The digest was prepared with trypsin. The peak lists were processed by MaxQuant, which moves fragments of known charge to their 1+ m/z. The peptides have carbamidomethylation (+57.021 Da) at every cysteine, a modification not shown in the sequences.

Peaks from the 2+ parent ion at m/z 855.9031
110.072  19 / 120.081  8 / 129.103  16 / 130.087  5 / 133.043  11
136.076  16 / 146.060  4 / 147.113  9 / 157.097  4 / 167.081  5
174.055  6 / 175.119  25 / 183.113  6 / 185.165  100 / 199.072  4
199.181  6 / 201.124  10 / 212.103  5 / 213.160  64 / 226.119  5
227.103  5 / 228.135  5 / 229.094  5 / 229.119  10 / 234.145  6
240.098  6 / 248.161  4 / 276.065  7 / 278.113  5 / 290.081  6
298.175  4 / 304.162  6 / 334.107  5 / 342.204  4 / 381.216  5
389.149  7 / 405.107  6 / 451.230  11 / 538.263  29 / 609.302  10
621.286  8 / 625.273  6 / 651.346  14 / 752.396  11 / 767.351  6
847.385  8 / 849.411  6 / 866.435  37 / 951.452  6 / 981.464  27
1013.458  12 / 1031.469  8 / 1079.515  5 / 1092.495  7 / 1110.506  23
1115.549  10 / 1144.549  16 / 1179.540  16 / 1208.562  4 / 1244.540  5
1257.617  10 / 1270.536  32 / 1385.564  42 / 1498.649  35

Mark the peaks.
185.165: a2
213.160: b2
1385.564: y11
866.435: y7
1498.649: y12
1270.536: y10
538.263: y4
981.464: y8
175.119: y1
1110.506: y9
651.346: y5
133.043: imm. C(cam)
752.396: y6
451.230: y3
229.119: int(LD)
201.124: int(LS)
120.081: imm. F
847.385: precursor-NH3²⁺
389.149: int(LDC)
276.065: int(DC)
1092.495: y9-H2O
183.113: int(LS-H2O)
304.162: y2
405.107: int(DCE)
849.411: y7-NH3
290.081: int(CE)
342.204: int(ILD)

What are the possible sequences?
VILDCEDNTLSFER
Match probability: 0.99

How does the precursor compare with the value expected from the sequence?
Referenced to the computed m/z of 855.9038, the error is -0.8 ppm.

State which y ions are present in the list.
y1, y2, y3, y4, y5, y6, y7, y8, y9, y10, y11 and y12.